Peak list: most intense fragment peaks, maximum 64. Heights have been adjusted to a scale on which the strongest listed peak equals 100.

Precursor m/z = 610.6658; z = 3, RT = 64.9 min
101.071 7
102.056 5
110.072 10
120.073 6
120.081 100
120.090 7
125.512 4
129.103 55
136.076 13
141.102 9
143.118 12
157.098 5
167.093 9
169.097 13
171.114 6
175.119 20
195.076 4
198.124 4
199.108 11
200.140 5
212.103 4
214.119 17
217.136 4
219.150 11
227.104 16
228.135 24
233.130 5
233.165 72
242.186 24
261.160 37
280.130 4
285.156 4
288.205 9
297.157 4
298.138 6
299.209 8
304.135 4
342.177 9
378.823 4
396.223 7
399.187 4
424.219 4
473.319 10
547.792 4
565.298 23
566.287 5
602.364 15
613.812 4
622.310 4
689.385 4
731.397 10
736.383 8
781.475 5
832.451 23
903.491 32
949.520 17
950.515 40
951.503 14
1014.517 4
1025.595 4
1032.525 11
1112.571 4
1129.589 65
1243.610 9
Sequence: IFVGGLNPEATEEK[Carbamidomethyl]IR
Chance of being right: 90%
Also possible: n/a
PTMs: carbamidomethylation on K14
Monoisotopic mass: 1828.9683 Da
Error: +4.0 ppm
Backbone bonds with an ion: 11 of 15
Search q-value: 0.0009
Labelled peaks: 102.056 E immonium; 120.081 F immonium; 129.103 internal VG-CO; 143.118 internal GL-CO; 157.098 internal VG; 171.114 internal GL; 175.119 y1; 199.108 internal PE-CO; 200.140 internal LN-CO; 212.103 internal NP; 214.119 internal VGG; 227.104 internal PE; 228.135 internal LN; 233.165 a2; 261.160 b2; 280.130 internal PEA-H2O; 285.156 internal GLN; 288.205 y2; 298.138 internal PEA; 299.209 internal K[Carbamidomethyl]I; 342.177 internal GGLN; 399.187 internal PEAT; 473.319 y3; 565.298 y9²⁺; 602.364 y4; 613.812 y10-NH3²⁺; 622.310 y10²⁺; 731.397 y5; 832.451 y6; 903.491 y7; 1014.517 y8-H2O; 1032.525 y8; 1112.571 y9-NH3; 1129.589 y9; 1243.610 y10

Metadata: Organisms in this study: Escherichia coli and Homo sapiens. Conditions of this sample: strain: HEK-293; material: cells; method: Q Exactive, data-dependent HCD, unlabeled. The protein sample was treated with trypsin for digestion. Tandem mass spectra were obtained by HCD.